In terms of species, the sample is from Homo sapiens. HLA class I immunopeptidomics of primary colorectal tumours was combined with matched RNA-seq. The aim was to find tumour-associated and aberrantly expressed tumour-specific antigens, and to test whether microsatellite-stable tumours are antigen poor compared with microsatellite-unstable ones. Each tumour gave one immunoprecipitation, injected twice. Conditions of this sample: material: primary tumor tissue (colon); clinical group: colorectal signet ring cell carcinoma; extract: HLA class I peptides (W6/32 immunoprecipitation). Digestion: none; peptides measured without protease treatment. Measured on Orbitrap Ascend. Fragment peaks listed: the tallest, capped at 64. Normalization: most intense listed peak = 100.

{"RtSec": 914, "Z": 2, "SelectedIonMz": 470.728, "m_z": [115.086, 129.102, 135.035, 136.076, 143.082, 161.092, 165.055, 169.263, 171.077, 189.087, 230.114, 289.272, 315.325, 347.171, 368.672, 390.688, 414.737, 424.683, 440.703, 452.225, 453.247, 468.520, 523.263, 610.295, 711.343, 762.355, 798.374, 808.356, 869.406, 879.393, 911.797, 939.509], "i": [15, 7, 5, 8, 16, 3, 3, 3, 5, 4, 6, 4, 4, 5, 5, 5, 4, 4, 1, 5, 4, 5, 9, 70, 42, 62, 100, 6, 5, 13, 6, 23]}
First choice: AASTSARNY - secure
Molecular formula: C38H61N13O15; Cleavages seen: 6 of 8; Protein match: Mitotic spindle assembly checkpoint protein MAD1 (MAD1L1, Q9Y6D9); Protein positions: 88-96; Taxon: Homo sapiens; Measured neutral mass: 939.441 Da; Order taken from the database: R7-Y9
Peak identities:
115.086  a2+
136.076  imm. Y
143.082  b2+
161.092  internal ST-CO
171.077  internal ST-H2O
189.087  internal ST
230.114  b3+
347.171  y6-H2O++
390.688  y7-H2O++
452.225  y3+
523.263  y4+
610.295  y5+
711.343  y6+
798.374  y7+
869.406  y8+